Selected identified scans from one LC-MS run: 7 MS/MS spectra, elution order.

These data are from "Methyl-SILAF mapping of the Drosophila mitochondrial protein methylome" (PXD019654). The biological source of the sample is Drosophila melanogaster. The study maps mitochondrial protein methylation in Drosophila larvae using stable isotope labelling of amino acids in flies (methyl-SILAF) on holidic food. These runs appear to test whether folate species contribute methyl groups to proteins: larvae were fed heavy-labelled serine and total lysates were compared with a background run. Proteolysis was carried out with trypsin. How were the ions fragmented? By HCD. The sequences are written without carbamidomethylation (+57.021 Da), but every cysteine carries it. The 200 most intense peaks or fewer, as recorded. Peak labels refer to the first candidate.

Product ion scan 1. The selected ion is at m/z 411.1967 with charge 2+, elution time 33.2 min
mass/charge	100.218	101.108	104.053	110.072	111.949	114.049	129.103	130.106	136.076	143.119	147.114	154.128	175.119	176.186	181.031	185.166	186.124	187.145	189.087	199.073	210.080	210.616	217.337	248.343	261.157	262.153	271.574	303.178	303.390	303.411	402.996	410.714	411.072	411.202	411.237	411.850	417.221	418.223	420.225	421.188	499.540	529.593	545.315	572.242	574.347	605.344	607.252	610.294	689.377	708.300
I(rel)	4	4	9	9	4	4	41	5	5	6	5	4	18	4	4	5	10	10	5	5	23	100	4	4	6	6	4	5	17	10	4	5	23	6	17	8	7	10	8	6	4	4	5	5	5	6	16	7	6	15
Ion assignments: immonium K = 101.108, y1-H2O = 129.103, y1-H2O isotope = 130.106, y1 = 147.114, y2-H2O = 186.124, a2 = 187.145, y3 = 261.157, y4 = 421.188, y6 = 607.252, y7 = 708.300
Proposed peptide: LTGECGGK
Confidence: strong
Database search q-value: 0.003 | Protein's organism: Drosophila melanogaster

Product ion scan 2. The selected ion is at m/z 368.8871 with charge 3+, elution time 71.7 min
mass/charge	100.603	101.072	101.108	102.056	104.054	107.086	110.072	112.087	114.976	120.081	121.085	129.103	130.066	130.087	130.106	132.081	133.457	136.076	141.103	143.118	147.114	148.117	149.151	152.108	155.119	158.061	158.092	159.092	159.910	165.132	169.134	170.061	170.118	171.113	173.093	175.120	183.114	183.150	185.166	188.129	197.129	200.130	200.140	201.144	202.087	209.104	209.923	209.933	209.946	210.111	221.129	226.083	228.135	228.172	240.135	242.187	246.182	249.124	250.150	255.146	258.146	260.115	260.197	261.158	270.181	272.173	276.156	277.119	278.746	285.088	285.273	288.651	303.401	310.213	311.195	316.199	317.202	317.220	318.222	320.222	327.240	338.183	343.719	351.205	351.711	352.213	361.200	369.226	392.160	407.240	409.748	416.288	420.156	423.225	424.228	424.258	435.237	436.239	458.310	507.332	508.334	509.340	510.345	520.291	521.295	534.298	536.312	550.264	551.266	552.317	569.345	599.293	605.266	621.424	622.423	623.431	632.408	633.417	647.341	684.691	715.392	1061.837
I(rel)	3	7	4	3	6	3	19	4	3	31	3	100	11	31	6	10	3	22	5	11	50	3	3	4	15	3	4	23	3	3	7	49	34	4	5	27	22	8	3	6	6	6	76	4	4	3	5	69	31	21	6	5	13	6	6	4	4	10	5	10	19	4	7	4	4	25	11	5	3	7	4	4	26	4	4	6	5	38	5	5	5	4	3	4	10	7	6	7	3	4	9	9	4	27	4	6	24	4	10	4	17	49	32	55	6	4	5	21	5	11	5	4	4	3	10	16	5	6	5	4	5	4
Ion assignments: immonium Q = 101.072, a1 = 101.108, immonium E = 102.056, immonium F = 120.081, immonium F isotope = 121.085, y1-H2O = 129.103, y2-NH3 2+ = 130.066, y1-NH3 = 130.087, y1-H2O isotope = 130.106, y1 = 147.114, y1 isotope = 148.117, b3-H2O 2+ = 155.119, b2 = 228.172, y2-H2O = 258.146, y2 = 276.156, b3-NH3 = 310.213, b3 = 327.240, y3 = 423.225, y3 isotope = 424.228, b4-NH3 = 424.258, y4 = 536.312, b5-NH3 = 552.317, b5 = 569.345, y5-NH3 = 647.341
Proposed peptide: KVVNQLFEK
Confidence: very strong
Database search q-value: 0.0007 | Protein's organism: Drosophila melanogaster

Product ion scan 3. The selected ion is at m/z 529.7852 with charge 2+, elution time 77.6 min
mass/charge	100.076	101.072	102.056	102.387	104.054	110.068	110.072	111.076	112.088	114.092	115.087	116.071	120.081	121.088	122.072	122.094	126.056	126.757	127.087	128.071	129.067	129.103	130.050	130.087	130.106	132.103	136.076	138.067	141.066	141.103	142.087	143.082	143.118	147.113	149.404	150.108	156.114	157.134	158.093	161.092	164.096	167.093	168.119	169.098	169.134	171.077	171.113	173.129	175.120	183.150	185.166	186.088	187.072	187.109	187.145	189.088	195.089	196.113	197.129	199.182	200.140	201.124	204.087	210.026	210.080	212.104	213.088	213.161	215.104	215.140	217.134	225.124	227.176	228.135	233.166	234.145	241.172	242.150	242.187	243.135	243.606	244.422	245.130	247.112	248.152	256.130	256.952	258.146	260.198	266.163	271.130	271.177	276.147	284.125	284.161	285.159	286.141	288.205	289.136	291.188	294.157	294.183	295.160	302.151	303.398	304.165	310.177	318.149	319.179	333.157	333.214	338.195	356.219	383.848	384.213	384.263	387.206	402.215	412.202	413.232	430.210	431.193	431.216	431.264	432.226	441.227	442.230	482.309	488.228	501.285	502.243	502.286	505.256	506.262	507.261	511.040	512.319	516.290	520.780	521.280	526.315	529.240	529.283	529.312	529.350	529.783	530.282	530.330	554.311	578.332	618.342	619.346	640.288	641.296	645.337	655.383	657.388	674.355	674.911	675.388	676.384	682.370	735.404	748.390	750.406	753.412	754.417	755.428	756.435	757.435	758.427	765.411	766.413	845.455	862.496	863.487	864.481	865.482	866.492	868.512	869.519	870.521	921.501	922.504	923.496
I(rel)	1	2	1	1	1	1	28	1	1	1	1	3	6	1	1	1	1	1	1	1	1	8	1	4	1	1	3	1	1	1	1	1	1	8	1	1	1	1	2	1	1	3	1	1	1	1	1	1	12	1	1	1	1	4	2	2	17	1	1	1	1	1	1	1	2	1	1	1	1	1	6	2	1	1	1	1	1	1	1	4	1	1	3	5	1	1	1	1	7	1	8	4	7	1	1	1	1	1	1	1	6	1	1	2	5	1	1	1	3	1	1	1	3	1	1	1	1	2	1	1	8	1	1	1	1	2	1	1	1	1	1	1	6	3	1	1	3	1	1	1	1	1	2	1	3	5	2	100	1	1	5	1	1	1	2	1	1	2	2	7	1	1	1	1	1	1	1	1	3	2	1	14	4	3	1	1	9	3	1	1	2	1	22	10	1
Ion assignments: internal GA-CO = 101.072, immonium M = 104.054, immonium H = 110.072, immonium H isotope = 111.076, immonium R-NH3 = 112.088, internal AA-CO = 115.087, immonium F = 120.081, internal GA = 129.067, internal AA = 143.082, internal IG-CO = 143.118, y1-NH3 = 158.093, a2 = 167.093, internal IG = 171.113, y1 = 175.120, b2 = 195.089, internal IGA = 242.150, a3 = 266.163, b3-H2O = 276.147, y2-NH3 = 289.136, b3 = 294.157, b3 isotope = 295.160, internal GVF = 304.165, a4 = 413.232, b4 = 441.227, b4 isotope = 442.230, y5-NH3 = 488.228, y5 = 505.256, y5 isotope = 506.262, y5 2nd isotope = 507.261, precursor-H2O 2+ = 520.780, precursor-H2O 2+ isotope = 521.280, a5 = 526.315, precursor 2+ = 529.783, precursor 2+ isotope = 530.282, b5 = 554.311, y6 = 618.342, y6 isotope = 619.346, b7 = 682.370, b8-H2O = 735.404, y7-NH3 = 748.390, b8 = 753.412, b8 isotope = 754.417, y7 = 765.411, y7 isotope = 766.413, y8 = 864.481, y8 isotope = 865.482, y8 2nd isotope = 866.492, y9 = 921.501, y9 isotope = 922.504
Proposed peptide: HGVFIGAAMR
Confidence: very strong
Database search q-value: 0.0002

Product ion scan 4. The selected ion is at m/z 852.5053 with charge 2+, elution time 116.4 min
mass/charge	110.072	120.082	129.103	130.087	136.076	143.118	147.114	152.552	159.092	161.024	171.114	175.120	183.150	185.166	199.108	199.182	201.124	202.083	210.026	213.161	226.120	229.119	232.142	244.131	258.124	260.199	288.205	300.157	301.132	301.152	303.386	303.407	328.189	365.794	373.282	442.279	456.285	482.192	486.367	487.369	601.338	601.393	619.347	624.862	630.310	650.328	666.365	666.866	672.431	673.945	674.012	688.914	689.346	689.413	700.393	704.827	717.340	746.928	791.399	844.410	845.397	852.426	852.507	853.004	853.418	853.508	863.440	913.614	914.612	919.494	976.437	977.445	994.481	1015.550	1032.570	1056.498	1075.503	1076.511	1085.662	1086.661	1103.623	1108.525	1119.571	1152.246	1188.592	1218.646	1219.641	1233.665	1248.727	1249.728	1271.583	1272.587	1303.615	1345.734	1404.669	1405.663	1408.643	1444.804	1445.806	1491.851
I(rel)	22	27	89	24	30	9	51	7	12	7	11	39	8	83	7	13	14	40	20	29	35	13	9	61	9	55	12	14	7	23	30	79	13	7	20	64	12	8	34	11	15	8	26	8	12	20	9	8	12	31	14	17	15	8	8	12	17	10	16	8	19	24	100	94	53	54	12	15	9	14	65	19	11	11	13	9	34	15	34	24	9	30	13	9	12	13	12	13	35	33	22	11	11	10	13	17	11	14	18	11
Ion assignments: y1-H2O = 129.103, y1-NH3 = 130.087, immonium Y = 136.076, y1 = 147.114, a2 = 185.166, b2 = 213.161, y2 = 260.199, internal IAD = 300.157, b3 = 328.189, y3 = 373.282, b4 = 456.285, y4 = 486.367, y4 isotope = 487.369, b5-H2O = 601.338, y5 = 601.393, b5 = 619.347, y11 2+ = 624.862, b12 2+ = 666.365, b12 2+ isotope = 666.866, y6 = 672.431, y12 2+ = 688.914, y12 2+ isotope = 689.413, b7 = 791.399, precursor 2+ = 852.507, precursor 2+ isotope = 853.004, precursor 2+ 2nd isotope = 853.508, y8 = 913.614, y8 isotope = 914.612, b8 = 919.494, b9-NH3 = 1015.550, b9 = 1032.570, y10 = 1085.662, y10 isotope = 1086.661, b10 = 1103.623, b11 = 1218.646, b11 isotope = 1219.641, y11 = 1248.727, y11 isotope = 1249.728, b13 = 1444.804, b13 isotope = 1445.806, y13 = 1491.851
Proposed peptide: VIDKYGDKIADLLLK
Confidence: very strong
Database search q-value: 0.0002 | Protein's organism: Drosophila melanogaster
Likely also present: SNVTDLVMQCDPLGR, 2+, precursor 852.91. Ions: y1 = 175.120, b2 = 202.083, y2 = 232.142, b3 = 301.152, y4 = 442.279, b6 = 630.310, y6 = 717.340, y7 = 845.397, y8 = 976.437, y9 = 1075.503, y10 = 1188.592, y11 = 1303.615, y12 = 1404.669

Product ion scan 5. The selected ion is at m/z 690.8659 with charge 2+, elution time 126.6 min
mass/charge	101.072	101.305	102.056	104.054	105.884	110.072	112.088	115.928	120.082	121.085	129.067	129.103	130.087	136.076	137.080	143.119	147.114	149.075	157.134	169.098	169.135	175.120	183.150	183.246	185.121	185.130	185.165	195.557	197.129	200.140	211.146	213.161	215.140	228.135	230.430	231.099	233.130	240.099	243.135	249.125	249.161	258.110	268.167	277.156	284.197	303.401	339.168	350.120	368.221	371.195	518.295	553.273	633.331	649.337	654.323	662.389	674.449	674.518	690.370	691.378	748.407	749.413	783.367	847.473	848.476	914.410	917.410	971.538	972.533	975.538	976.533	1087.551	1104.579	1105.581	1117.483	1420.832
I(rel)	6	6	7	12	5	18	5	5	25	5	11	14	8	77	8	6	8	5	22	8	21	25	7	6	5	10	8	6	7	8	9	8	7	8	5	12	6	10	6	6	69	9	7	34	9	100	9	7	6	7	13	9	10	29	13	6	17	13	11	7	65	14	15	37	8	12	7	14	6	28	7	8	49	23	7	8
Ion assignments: immonium Q = 101.072, immonium E = 102.056, immonium M = 104.054, immonium R-NH3 = 112.088, immonium Y = 136.076, immonium Y isotope = 137.080, y1 = 175.120, internal TL-H2O = 197.129, internal QV-CO = 200.140, internal TL = 215.140, internal QV = 228.135, internal ET = 231.099, internal EQ-H2O = 240.099, internal LE = 243.135, a2 = 249.161, internal EQ = 258.110, b2 = 277.156, internal LEQ = 371.195, y4 = 518.295, b5 = 633.331, y5 = 649.337, y6 = 748.407, y6 isotope = 749.413, y7 = 847.473, y7 isotope = 848.476, y8 = 975.538, y8 isotope = 976.533, y9-NH3 = 1087.551, y9 = 1104.579, y9 isotope = 1105.581
Proposed peptide: YLEQVVMETLR
Confidence: very strong
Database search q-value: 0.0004

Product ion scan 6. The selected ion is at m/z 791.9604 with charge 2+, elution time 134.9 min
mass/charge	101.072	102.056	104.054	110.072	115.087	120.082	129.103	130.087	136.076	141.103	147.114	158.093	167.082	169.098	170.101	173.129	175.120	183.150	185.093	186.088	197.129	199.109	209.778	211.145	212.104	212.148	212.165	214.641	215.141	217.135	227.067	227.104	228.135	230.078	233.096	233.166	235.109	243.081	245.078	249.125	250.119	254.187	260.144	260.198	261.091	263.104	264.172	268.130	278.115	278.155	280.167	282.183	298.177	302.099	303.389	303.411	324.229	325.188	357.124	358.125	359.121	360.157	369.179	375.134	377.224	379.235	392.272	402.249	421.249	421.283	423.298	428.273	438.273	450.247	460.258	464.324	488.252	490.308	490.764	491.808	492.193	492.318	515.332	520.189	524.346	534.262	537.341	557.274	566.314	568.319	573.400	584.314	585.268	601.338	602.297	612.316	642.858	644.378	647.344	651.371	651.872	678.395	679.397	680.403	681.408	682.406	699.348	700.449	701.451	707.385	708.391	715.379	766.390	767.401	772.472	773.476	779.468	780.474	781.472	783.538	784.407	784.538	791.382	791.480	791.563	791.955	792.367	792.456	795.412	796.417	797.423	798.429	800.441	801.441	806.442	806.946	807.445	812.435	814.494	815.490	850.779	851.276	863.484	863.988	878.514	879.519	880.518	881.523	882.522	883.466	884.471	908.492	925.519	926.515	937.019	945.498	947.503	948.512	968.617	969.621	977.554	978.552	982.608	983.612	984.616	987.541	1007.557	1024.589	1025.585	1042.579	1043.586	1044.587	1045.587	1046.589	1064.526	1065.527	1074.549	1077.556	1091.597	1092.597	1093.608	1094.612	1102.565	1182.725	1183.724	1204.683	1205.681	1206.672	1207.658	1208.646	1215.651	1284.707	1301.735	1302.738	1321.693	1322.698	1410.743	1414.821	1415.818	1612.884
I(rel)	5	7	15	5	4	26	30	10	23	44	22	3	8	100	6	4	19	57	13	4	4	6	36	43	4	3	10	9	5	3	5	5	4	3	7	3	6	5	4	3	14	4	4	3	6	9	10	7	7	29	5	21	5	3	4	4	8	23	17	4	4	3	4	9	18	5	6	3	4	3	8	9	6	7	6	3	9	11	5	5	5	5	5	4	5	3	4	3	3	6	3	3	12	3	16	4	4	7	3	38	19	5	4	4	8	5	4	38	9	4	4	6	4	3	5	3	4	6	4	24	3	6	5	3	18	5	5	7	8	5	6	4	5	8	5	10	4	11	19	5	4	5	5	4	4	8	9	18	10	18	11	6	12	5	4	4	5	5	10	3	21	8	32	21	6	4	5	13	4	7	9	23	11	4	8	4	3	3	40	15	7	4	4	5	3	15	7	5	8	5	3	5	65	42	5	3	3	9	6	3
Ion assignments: immonium M = 104.054, y1-H2O = 129.103, y1-NH3 = 130.087, immonium Y = 136.076, a2 = 141.103, y1 = 147.114, b2 = 169.098, b2 isotope = 170.101, internal PL-CO = 183.150, internal PL = 211.145, internal NP = 212.104, internal PL isotope = 212.148, internal LN = 228.135, internal NY-CO = 250.119, a3 = 254.187, y2-H2O = 260.144, b3-H2O = 264.172, internal NY = 278.115, y2 = 278.155, b3 = 282.183, internal LPL = 324.229, internal PLN = 325.188, y3 = 377.224, b4 = 379.235, internal PLPL = 421.283, internal PLLV = 423.298, internal LPLN = 438.273, a5 = 464.324, internal PLNY = 488.252, y4 = 490.308, b5 = 492.318, internal PLNYN = 602.297, y11-NH3 2+ = 642.858, y11 2+ = 651.371, y11 2+ isotope = 651.872, internal PLNYNP = 699.348, y6 = 700.449, y6 isotope = 701.451, precursor 2+ = 791.955, precursor 2+ isotope = 792.456, y7 = 814.494, y7 isotope = 815.490, b8 = 883.466, b8 isotope = 884.471, y8 = 977.554, y8 isotope = 978.552, y9 = 1091.597, y9 isotope = 1092.597, y9 2nd isotope = 1093.608, y9 3rd isotope = 1094.612, y10 = 1204.683, y10 isotope = 1205.681, y11-NH3 = 1284.707, y11 = 1301.735, y11 isotope = 1302.738, y12 = 1414.821, y12 isotope = 1415.818
Proposed peptide: APLPLNYNPLLVMK
Confidence: very strong
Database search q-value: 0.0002 | Protein's organism: Drosophila melanogaster

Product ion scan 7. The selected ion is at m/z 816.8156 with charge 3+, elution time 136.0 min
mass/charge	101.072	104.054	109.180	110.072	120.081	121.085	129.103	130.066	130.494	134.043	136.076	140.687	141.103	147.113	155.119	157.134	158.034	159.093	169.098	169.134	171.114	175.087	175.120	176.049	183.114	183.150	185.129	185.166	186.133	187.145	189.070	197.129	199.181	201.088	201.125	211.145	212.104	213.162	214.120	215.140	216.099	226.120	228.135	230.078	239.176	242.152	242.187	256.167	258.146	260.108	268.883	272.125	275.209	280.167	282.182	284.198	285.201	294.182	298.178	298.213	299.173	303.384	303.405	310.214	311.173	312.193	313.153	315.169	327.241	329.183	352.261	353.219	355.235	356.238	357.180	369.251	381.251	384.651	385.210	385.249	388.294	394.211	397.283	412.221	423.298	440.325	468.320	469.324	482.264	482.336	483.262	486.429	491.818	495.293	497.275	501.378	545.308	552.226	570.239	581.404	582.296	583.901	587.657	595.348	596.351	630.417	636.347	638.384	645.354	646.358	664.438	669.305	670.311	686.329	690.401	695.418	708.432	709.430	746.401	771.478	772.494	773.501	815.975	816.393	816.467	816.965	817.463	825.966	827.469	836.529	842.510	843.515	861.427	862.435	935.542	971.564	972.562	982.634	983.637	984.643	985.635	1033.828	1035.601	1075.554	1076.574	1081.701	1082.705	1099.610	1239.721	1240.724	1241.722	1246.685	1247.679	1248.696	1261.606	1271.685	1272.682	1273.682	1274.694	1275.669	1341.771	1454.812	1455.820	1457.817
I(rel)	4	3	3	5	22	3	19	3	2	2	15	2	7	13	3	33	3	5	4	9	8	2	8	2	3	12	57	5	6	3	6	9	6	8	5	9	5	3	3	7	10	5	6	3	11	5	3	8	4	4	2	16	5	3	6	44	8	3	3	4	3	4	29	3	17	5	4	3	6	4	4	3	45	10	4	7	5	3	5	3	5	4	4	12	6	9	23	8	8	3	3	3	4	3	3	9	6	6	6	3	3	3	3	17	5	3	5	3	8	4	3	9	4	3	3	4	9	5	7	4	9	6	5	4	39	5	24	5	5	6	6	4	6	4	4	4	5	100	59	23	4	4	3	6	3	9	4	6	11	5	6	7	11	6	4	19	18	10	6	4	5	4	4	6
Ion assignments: y1-H2O = 129.103, y1 = 147.113, a2 = 157.134, b2 = 185.129, b2 isotope = 186.133, internal IAA = 256.167, internal AAE = 272.125, y2 = 275.209, internal PIA = 282.182, b3 = 284.198, b3 isotope = 285.201, internal AII = 298.213, internal VPI = 310.214, internal NPV = 311.173, internal TNP = 313.153, internal VNT = 315.169, a4 = 327.241, internal ITN = 329.183, internal PIAA = 353.219, b4 = 355.235, b4 isotope = 356.238, internal VPIA = 381.251, internal IAAE = 385.210, y3 = 388.294, internal LVAI = 397.283, internal TNPV = 412.221, a5 = 440.325, b5 = 468.320, b5 isotope = 469.324, internal PIAAE = 482.264, y9 2+ = 491.818, y4 = 501.378, b6 = 581.404, internal PIAAEI = 595.348, internal PIAAEI isotope = 596.351, y5 = 630.417, b7-H2O = 664.438, y7 = 772.494, y7 isotope = 773.501, y9 = 982.634, y9 isotope = 983.637, y9 2nd isotope = 984.643, y10 = 1081.701, y10 isotope = 1082.705
Proposed peptide: ALVAIITNPVNTCVPIAAEILKK
Confidence: very strong
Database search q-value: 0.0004 | Protein's organism: Drosophila melanogaster